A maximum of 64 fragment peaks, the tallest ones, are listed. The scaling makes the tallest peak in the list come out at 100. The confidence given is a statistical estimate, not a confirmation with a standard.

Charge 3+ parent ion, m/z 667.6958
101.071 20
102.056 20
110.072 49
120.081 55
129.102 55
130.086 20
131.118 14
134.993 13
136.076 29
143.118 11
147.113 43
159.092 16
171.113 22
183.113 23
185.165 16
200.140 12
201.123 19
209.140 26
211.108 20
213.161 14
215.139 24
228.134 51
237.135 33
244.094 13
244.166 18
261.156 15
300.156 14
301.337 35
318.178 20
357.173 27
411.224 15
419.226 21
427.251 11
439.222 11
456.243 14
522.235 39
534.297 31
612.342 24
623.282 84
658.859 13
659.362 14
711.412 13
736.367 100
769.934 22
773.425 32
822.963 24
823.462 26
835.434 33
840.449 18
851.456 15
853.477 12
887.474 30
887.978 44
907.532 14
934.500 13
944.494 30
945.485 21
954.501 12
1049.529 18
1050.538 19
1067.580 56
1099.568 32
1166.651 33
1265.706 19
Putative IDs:
- LNEVIRQVDVVITCTGNK | 0.99
Modifications: none; Theoretical neutral mass: 2000.0725 Da; Intensity explained: 65%; Cleavages seen: 15 of 17; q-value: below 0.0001; Species: Mus musculus; Measured neutral mass: 2000.066 Da; Residues whose order the peaks leave open: I5-Q7
Matched peaks:
101.071 20 imm(Q)
102.056 20 imm(E)
110.072 49 n/a
120.081 55 n/a
129.102 55 y1-H2O+
130.086 20 y1-NH3+
131.118 14 n/a
134.993 13 n/a
136.076 29 n/a
143.118 11 n/a
147.113 43 y1+
159.092 16 n/a
171.113 22 n/a
183.113 23 n/a
185.165 16 internal-VI-CO
200.140 12 a2+
201.123 19 n/a
209.140 26 n/a
211.108 20 b2-NH3+
213.161 14 internal-VI
215.139 24 internal-IT
228.134 51 b2+
237.135 33 n/a
244.094 13 internal-NE
244.166 18 n/a
261.156 15 y2+
300.156 14 n/a
301.337 35 n/a
318.178 20 y3+
357.173 27 b3+
411.224 15 n/a
419.226 21 y4+
427.251 11 b7++
439.222 11 b4-NH3+
456.243 14 b4+
522.235 39 y5+
534.297 31 b9++
612.342 24 n/a
623.282 84 y6+
658.859 13 n/a
659.362 14 n/a
711.412 13 n/a
736.367 100 y7+
769.934 22 n/a
773.425 32 y14++
822.963 24 y15++
823.462 26 y15++ M+1
835.434 33 y8+
840.449 18 n/a
851.456 15 n/a
853.477 12 b7+
887.474 30 y16++
887.978 44 y16++ M+1
907.532 14 n/a
934.500 13 y9+
944.494 30 y17++
945.485 21 n/a
954.501 12 n/a
1049.529 18 y10+
1050.538 19 y10+ M+1
1067.580 56 b9+
1099.568 32 n/a
1166.651 33 b10+
1265.706 19 b11+

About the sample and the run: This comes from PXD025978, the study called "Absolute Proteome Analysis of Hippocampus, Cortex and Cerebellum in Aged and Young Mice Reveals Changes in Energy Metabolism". Sample organism: Mus musculus. Experimental condition: strain: C57BL/10J; extract: SDS lysate, MED FASP LysC and trypsin digest. The protease used was trypsin. The instrument in this experiment was Q Exactive HF; ions were fragmented by HCD.